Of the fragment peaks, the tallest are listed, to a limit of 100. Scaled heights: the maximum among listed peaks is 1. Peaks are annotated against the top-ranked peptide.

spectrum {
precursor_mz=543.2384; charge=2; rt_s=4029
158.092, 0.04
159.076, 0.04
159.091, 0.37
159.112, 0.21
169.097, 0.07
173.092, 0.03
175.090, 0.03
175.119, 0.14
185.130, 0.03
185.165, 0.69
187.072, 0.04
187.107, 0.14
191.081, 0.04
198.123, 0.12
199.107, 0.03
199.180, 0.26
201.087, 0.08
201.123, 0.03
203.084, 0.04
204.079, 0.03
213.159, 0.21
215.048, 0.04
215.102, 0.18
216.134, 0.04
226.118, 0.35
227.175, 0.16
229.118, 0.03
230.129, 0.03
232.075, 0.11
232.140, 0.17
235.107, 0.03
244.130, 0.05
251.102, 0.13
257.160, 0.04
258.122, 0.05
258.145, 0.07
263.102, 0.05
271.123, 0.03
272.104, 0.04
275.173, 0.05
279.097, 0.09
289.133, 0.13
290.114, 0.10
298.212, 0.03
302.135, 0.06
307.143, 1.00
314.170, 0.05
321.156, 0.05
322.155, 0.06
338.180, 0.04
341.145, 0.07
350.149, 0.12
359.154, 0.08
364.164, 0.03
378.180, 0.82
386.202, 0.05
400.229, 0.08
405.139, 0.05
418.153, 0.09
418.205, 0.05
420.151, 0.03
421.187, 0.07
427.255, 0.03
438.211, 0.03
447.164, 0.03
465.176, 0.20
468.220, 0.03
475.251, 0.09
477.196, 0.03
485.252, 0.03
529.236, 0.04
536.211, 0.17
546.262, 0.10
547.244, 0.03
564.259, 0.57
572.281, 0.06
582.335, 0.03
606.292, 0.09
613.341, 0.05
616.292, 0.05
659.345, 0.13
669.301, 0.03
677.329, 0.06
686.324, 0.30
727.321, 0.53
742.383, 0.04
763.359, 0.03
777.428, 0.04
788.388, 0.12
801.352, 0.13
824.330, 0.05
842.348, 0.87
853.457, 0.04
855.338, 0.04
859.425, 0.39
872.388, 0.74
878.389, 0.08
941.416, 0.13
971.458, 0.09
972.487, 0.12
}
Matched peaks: y(2) +C[Carbamidomethyl]K = 307.143, y(3) +A = 378.180, y(4) +W = 564.259, y(5) +Y = 727.321, y(5)++ = 364.164, y(6) +D = 842.348, y(7) +V = 941.416, b(3) +GSV = 244.130, b(4) +D = 359.154, y(2)-H2O = 289.133, y(2)-NH3 = 290.114, y(6)-H2O = 824.330, b(3)-H2O = 226.118, b(4)-H2O = 341.145, a(3) = 216.134, int SVD = 302.135, int WAC[Carbamidomethyl] = 418.153, int YWA = 421.187, int DYW = 465.176, int DYWA = 536.211, imm(W) = 159.091
Proposed peptide: GSVDYWAC[Carbamidomethyl]K, 99%
Formula: C48H68N12O15S
Monoisotopic mass: 1084.4648 Da
Mass error: -2.3 ppm
Matched intensity: 44%
Bond coverage: 6 of 8
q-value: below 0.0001
Stretches of unproven order: G1-S2, C8-K9
Another precursor seems to contribute: LVADNSFYR (2+), giving y(1) = 175.119, b(2) = 213.159, y(2) = 338.180, y(3) = 485.252, y(4) = 572.281, y(5) = 686.324, y(6) = 801.352, y(7) = 872.388, y(8) = 971.458

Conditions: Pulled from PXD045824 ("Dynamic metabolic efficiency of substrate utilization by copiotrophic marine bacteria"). The study's record names Alteromonas macleodii and Ruegeria pomeroyi DSS-3. Sample details: strain: DSS-3; material: cells; medium: acetate. Digest: trypsin. The instrument was Orbitrap Fusion.